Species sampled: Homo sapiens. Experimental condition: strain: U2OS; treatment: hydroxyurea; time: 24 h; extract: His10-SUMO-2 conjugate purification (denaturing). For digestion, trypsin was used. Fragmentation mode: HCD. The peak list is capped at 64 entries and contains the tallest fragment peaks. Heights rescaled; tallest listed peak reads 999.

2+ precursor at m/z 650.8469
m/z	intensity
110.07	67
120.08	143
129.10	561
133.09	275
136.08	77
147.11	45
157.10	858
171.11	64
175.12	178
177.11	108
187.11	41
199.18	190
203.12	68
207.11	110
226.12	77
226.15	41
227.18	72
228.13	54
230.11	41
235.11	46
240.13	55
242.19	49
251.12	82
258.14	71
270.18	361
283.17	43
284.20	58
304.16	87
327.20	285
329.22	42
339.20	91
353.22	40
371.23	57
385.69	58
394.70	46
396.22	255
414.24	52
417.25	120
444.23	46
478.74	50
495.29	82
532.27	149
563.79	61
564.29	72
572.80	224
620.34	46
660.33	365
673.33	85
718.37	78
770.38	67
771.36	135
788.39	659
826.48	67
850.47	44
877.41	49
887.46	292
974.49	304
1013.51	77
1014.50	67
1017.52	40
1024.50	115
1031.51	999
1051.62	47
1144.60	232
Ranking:
- (+43.01)-LLGSVQQDLER (firm)
Modifications: carbamylation on the N-terminus | Theoretical neutral mass: 1299.6783 Da | Matched intensity: 74% | Source protein: Pre-B-cell leukemia transcription factor-interacting protein 1 (PBXIP1, Q96AQ6) | Organism: Homo sapiens | Measured neutral mass: 1299.679 Da
Ions assigned:
| m/z | ion |
|---|---|
| 1031.51 | y9 |
| 157.10 | b1 |
| 788.39 | y6 |
| 129.10 | a1 |
| 660.33 | y5 |
| 270.18 | b2 |
| 974.49 | y8 |
| 887.46 | y7 |
| 327.20 | b3 |
| 396.22 | b4-H2O |
| 1144.60 | y10 |
| 572.80 | y10²⁺ |
| 175.12 | y1 |
| 532.27 | y4 |
| 771.36 | y6-NH3 |
| 417.25 | y3 |
| 304.16 | y2 |
| 495.29 | b5-H2O |
| 1013.51 | y9-H2O |
| 564.29 | y10-H2O²⁺+i |
| 258.14 | int. LGS |
| 770.38 | y6-H2O |
| 171.11 | int. LG |
| 563.79 | y10-H2O²⁺ |
| 385.69 | y6-H2O²⁺ |
| 240.13 | int. LGS-H2O |
| 228.13 | int. VQ |
| 414.24 | b4 |
| 478.74 | y8-H2O²⁺ |
| 242.19 | a2 |
| 444.23 | y7²⁺ |
| 394.70 | y6²⁺ |
| 187.11 | int. SV |